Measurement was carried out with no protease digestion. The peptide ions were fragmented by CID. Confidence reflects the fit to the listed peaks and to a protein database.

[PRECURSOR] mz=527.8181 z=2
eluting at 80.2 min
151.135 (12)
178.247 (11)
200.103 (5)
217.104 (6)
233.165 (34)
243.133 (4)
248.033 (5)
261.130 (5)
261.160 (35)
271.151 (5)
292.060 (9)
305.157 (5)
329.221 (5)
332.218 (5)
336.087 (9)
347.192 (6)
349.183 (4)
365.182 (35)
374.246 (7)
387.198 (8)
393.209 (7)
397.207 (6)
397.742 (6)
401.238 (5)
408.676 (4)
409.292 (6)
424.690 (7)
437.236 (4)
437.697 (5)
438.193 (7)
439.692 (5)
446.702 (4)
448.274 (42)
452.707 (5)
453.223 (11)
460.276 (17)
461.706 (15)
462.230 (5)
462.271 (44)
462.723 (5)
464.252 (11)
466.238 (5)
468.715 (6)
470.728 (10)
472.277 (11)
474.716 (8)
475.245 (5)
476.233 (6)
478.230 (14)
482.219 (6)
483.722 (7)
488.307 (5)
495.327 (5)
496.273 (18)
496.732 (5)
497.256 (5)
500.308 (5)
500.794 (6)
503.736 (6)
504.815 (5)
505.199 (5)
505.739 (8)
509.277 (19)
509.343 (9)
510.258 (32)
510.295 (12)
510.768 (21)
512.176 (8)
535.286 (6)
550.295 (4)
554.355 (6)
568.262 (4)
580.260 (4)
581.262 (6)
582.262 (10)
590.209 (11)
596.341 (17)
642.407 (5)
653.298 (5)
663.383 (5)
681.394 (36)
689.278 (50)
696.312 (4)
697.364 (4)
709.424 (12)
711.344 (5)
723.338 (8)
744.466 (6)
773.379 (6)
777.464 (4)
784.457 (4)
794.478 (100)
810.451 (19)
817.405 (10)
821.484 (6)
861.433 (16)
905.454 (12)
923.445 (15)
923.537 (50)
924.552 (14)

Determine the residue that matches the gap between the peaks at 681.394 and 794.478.
The residue matching the gap of 113.084 is leucine or isoleucine (L/I), residue mass 113.084.

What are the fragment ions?
y4 495.33, y6 681.39, y7 794.48, y7^2 397.74, b2 261.16, b3 374.25, b6 697.36, b6^2 349.18, b7 810.45, b8 923.54, b8^2 462.27, y6-H2O 663.38, a2 233.17

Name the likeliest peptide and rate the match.
1. FLLGEHLLL	99%
Further peaks fit a co-eluting peptide: FMPGFAPLTA (2+, m/z 526.27): y4 401.24, y5 472.28, b5 580.26, b8 861.43